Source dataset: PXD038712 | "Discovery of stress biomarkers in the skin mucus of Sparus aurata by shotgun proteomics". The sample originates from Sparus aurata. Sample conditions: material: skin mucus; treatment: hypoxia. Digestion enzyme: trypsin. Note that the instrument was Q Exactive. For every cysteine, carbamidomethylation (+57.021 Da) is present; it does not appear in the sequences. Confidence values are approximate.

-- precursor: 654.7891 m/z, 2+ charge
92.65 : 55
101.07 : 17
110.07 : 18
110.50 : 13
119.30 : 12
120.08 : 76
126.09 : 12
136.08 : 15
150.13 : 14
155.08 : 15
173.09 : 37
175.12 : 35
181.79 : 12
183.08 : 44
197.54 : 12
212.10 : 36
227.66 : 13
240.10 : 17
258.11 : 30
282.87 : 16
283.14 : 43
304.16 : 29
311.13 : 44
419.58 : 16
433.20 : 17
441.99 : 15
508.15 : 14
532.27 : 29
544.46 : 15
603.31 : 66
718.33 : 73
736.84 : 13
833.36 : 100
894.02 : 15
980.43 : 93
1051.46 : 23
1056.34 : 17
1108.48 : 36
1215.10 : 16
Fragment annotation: y1 +R (175.12); y2 +E (304.16); y3 +E (433.20); y4 +V (532.27); y5 +A (603.31); y6 +D (718.33); y7 +D (833.36); y8 +F (980.43); y9 +A (1051.46); y10 +G (1108.48); b3 +EAG (258.11); b2-H2O (183.08); b3-H2O (240.10); b4-H2O (311.13); a2 (173.09); imm F (120.08)
Rank 1: EAGAFDDAVEER
Certainty: confident
Alternatives: -
PTMs: none
Formula: C54H81N15O23
Matched intensity: 64%
Backbone bonds with an ion: 10 of 11
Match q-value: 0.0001
Taxon: Sparus aurata
Observed mass: 1307.564 Da